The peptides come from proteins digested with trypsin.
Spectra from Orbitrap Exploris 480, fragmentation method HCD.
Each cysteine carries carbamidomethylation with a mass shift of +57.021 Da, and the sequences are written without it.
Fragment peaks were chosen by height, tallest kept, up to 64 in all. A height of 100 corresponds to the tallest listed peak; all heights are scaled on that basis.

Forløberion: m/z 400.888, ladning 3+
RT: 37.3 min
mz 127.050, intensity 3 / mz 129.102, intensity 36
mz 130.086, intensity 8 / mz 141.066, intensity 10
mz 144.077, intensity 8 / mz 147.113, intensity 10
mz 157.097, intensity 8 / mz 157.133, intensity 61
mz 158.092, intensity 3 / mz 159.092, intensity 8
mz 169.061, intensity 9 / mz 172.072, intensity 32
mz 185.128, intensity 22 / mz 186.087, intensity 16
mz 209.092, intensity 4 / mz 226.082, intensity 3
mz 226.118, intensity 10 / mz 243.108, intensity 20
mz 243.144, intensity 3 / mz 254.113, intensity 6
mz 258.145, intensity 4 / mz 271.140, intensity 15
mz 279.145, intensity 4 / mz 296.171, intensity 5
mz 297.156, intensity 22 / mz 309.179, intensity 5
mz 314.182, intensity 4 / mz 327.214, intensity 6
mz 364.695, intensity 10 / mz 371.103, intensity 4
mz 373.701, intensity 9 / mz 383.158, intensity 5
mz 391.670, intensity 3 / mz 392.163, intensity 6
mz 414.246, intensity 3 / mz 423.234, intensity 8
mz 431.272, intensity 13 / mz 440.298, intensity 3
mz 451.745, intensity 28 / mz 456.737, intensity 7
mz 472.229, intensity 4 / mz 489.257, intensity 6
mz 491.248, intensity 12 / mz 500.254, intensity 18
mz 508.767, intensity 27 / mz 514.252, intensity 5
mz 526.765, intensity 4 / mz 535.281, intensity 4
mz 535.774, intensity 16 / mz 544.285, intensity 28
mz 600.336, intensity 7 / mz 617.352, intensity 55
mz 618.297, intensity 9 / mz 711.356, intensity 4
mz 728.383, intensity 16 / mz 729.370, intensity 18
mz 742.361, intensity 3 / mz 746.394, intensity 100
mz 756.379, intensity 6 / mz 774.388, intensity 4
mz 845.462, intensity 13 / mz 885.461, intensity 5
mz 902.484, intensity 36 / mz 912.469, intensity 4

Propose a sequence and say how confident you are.
LANGVEWRQK
Posterior probability: 0.99

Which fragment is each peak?
129.102	y1-H2O
130.086	y1-NH3
144.077	internal NG-CO
147.113	y1
157.097	internal GV
157.133	a2
158.092	internal AN-CO
159.092	immonium W
172.072	internal NG
185.128	b2
186.087	internal AN
243.108	internal ANG
258.145	y2-NH3
271.140	internal NGV
309.179	y4++
364.695	y5-H2O++
373.701	y5++
414.246	y3-NH3
423.234	y6++
431.272	y3
451.745	y7++
472.229	internal EWR
500.254	y8-NH3++
508.767	y8++
535.281	y9-H2O++
535.774	y9-NH3++
544.285	y9++
617.352	y4
728.383	y5-H2O
729.370	y5-NH3
746.394	y5
845.462	y6
885.461	y7-NH3
902.484	y7

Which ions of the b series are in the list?
b2.

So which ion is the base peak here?
The ion y5 accounts for m/z 746.394: the last 5 residues (EWRQK), charge 1+.

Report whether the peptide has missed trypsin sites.
Missed cleavage count: 1; located after R8.